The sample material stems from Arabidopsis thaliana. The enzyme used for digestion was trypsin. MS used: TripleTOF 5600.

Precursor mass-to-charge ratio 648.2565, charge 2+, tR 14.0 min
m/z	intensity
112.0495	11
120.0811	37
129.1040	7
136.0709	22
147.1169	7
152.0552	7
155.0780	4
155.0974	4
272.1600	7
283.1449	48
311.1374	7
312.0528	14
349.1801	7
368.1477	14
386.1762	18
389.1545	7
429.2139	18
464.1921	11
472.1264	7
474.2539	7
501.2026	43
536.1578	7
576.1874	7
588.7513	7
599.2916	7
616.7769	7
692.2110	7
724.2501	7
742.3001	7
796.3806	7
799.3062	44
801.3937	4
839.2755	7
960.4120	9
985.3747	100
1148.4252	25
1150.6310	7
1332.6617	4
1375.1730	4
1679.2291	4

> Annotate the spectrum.
464.1921: y4, 742.3001: y6 +YD, 799.3062: y7 +G, 985.3747: y9 +GE, 1148.4252: y10 +Y, 311.1374: b2 +FY, 283.1449: a2, 120.0811: imm(F)

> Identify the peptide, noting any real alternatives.
FYGEGYDDSDK
Probability: 99%
Runners-up: none

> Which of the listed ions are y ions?
y4, y6, y7, y9 and y10.